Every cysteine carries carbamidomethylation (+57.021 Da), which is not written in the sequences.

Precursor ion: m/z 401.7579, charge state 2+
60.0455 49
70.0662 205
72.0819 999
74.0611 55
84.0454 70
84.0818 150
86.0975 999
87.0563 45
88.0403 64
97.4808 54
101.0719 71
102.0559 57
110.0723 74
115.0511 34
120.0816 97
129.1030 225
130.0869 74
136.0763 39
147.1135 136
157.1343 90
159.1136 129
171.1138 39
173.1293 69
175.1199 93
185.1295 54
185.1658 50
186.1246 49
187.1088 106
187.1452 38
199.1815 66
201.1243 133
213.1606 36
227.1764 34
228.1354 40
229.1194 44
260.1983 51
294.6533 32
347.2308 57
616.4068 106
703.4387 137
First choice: VSGVISLK (99%)
Mods: none | Calculated monoisotopic mass: 801.4960 Da | Mass error: +6.5 ppm | Cleavages seen: 5 of 7 | Precursor neutral mass: 801.501 Da
Peaks accounted for: 86.0975: immonium L/I, 72.0819: immonium V, 129.1030: y1-H2O+, 84.0818: immonium K-NH3, 703.4387: y7+, 147.1135: y1+, 201.1243: int IS, 159.1136: a2+, 187.1088: b2+, 616.4068: y6+, 130.0869: y1-NH3+, 173.1293: int IS-CO, 347.2308: y3+, 260.1983: y2+, 185.1658: int VI-CO, 60.0455: immonium S, 213.1606: int VI

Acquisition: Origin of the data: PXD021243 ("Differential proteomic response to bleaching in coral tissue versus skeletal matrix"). Recorded for this sample: organism: Montipora capitata; material: skeletal matrix; treatment: non-bleached. Protein cleavage by trypsin. Instrument: Q Exactive, HCD.